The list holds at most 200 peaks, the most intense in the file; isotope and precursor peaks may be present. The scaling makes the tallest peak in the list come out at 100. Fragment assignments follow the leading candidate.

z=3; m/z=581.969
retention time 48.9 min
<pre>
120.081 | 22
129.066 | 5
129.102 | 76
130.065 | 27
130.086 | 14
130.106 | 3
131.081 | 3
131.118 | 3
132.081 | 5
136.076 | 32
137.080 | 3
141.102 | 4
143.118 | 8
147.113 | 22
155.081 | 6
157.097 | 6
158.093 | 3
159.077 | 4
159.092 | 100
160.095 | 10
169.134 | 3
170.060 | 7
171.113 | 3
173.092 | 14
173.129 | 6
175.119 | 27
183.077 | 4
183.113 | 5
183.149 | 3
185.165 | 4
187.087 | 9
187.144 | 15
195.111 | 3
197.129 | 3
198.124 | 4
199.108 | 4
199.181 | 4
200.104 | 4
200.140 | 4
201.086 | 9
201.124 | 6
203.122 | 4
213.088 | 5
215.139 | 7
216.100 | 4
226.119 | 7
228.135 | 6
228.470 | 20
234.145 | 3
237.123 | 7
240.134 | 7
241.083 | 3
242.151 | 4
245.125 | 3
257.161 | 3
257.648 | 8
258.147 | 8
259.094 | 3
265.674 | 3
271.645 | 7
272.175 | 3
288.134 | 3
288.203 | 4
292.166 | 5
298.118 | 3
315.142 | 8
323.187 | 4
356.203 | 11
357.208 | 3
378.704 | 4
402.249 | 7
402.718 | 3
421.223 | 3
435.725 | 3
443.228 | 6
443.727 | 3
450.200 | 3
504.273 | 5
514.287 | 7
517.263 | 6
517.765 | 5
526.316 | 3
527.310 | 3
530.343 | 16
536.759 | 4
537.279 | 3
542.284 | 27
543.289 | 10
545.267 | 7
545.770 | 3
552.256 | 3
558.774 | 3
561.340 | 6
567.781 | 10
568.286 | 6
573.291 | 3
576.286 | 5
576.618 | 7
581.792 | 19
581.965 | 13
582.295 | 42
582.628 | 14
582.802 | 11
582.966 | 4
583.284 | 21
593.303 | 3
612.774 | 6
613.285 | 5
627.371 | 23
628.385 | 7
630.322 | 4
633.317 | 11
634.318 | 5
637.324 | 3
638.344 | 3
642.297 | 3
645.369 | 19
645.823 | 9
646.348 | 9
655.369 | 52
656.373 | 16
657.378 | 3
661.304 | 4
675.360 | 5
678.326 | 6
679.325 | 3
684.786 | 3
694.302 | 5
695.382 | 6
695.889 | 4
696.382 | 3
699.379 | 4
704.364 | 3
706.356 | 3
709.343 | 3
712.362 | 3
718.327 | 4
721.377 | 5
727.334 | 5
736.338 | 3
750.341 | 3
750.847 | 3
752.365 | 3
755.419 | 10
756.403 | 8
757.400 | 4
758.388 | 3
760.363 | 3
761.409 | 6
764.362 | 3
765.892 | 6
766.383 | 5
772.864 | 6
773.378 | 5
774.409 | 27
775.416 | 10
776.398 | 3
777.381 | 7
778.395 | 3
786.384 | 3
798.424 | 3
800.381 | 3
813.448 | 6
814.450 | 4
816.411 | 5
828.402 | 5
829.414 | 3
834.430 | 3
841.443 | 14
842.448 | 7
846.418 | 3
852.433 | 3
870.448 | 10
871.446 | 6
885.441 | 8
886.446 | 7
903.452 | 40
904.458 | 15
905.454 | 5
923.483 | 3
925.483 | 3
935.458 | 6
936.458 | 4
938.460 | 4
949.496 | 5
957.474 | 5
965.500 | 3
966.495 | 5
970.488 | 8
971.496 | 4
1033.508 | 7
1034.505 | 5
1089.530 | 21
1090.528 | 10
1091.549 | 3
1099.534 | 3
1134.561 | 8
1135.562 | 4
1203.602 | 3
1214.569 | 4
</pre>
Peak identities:
m/z 175.119: y1 +R
m/z 288.203: y2 +L
m/z 402.249: y3 +N
m/z 530.343: y4 +K
m/z 265.674: y4²⁺
m/z 645.369: y5 +D
m/z 323.187: y5²⁺
m/z 774.409: y6 +E
m/z 903.452: y7 +E
m/z 1089.530: y8 +W
m/z 545.267: y8²⁺
m/z 356.203: b3 +RQA
m/z 542.284: b4 +W
m/z 271.645: b4²⁺
m/z 655.369: b5 +L
m/z 841.443: b6 +W
m/z 421.223: b6²⁺
m/z 970.488: b7 +E
m/z 1099.534: b8 +E
m/z 1214.569: b9 +D
m/z 158.093: y1-NH3
m/z 257.161: y4-NH3²⁺
m/z 756.403: y6-H2O
m/z 378.704: y6-H2O²⁺
m/z 885.441: y7-H2O
m/z 443.228: y7-H2O²⁺
m/z 536.759: y8-NH3²⁺
m/z 593.303: y9-NH3²⁺
m/z 638.344: b5-NH3
m/z 776.398: b12-H2O²⁺
m/z 514.287: a4
m/z 627.371: a5
m/z 813.448: a6
m/z 576.286: precursor-NH3³⁺
m/z 581.965: precursor³⁺
m/z 159.092: imm. W
m/z 160.095: imm. W M+1
m/z 357.208: b3 M+1
m/z 443.727: y7-H2O²⁺ M+1
m/z 543.289: b4 M+1
m/z 545.770: y8²⁺ M+1
m/z 576.618: precursor-NH3³⁺ M+1
m/z 656.373: b5 M+1
m/z 657.378: b5 M+2
m/z 757.400: y6-H2O M+1
m/z 775.416: y6 M+1
m/z 814.450: a6 M+1
m/z 842.448: b6 M+1
m/z 886.446: y7-H2O M+1
m/z 904.458: y7 M+1
m/z 905.454: y7 M+2
m/z 971.496: b7 M+1
m/z 1090.528: y8 M+1
Assignment: RQAWLWEEDKNLR - 0.99
Mods: none | Formula: C78H118N24O22 | Share of listed intensity explained: 39% | Bond coverage: 10 of 12 | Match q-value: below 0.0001 | Protein's organism: Homo sapiens | Observed mass: 1742.885 Da | Order not fixed by the main ion series: R1-A3

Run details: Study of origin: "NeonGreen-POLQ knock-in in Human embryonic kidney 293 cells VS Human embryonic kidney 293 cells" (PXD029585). The specimen is from Homo sapiens. Recorded for this sample: strain: HEK-293T; material: nuclear extract; extract: mNeonGreen-Trap immunoprecipitation. Digestion enzyme: trypsin. How were the spectra acquired? On Orbitrap Exploris 480, using HCD.